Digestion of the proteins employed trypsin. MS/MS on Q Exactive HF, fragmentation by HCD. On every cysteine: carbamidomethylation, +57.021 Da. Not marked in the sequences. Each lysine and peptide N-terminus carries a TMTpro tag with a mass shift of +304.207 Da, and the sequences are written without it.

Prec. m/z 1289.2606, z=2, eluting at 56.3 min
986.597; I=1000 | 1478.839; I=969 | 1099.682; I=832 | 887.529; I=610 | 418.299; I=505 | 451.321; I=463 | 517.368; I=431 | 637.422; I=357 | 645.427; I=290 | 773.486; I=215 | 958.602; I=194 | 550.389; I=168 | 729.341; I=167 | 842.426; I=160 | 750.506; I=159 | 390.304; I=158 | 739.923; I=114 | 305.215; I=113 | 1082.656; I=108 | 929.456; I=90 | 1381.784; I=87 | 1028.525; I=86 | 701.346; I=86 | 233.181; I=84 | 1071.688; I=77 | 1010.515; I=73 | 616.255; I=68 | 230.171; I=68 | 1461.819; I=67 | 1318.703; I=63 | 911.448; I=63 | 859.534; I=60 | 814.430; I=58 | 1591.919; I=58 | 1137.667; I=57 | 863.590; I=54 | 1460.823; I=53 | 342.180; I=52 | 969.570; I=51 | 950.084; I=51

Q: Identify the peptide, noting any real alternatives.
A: LVQQNVIPPFCNLLSVK
Est. probability: 99%
Close rivals: n/a

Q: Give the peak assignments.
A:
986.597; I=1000 [b6+] | 1478.839; I=969 [y10+] | 1099.682; I=832 [b7+] | 887.529; I=610 [b5+] | 418.299; I=505 [b1+] | 451.321; I=463 [y1+] | 517.368; I=431 [b2+] | 637.422; I=357 [y3+] | 645.427; I=290 [b3+] | 773.486; I=215 [b4+] | 958.602; I=194 [a6+] | 550.389; I=168 [y2+] | 729.341; I=167 [internal PPFCNL] | 842.426; I=160 [?] | 750.506; I=159 [y4+] | 390.304; I=158 [a1+] | 739.923; I=114 [y10++] | 305.215; I=113 [whole tag] | 1082.656; I=108 [b7-NH3+] | 929.456; I=90 [?] | 1381.784; I=87 [y9+] | 1028.525; I=86 [?] | 701.346; I=86 [?] | 233.181; I=84 [?] | 1071.688; I=77 [a7+] | 1010.515; I=73 [?] | 616.255; I=68 [internal PPFCN] | 230.171; I=68 [?] | 1461.819; I=67 [y10-NH3+] | 1318.703; I=63 [?] | 911.448; I=63 [?] | 859.534; I=60 [a5+] | 814.430; I=58 [?] | 1591.919; I=58 [y11+] | 1137.667; I=57 [y7+] | 863.590; I=54 [y5+] | 1460.823; I=53 [y10-H2O+] | 342.180; I=52 [internal QNV] | 969.570; I=51 [b6-NH3+] | 950.084; I=51 [?]